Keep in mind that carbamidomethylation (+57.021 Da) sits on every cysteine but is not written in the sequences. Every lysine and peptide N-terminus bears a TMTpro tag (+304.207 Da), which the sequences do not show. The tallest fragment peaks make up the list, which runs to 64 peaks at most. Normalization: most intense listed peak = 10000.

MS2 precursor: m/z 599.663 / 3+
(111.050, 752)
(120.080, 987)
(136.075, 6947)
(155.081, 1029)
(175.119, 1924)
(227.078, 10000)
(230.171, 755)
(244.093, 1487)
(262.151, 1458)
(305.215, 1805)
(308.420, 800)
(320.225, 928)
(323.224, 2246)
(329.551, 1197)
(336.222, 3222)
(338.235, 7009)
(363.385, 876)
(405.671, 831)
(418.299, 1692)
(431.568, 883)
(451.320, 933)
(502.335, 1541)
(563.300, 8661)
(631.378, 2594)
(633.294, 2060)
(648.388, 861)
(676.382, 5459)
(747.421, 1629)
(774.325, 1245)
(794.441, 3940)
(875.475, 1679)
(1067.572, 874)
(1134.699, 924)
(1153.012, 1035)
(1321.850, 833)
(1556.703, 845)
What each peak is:
ion	m/z
y1 +R	175.119
y4 +TIL	502.335
y5 +E	631.378
y6 +Y	794.441
b2 +EE	563.300
b3 +L	676.382
b4 +A	747.421
b5 +Q	875.475
a3	648.388
Y immonium	136.075
cleaved tag	305.215
Putative peptide: EELAQQYETILR
ID confidence: 99%
Modified residues: only the fixed ones; Calculated mass: 1795.9641 Da; Matched intensity: 45%; Bonds covered: 8 of 11; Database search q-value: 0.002; Observed mass: 1795.967 Da

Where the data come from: Taxon: Rattus norvegicus. Protein digestion was performed with trypsin. Tandem mass spectra were obtained on Orbitrap Exploris 480. Note that fragments of known charge are reported as if singly charged.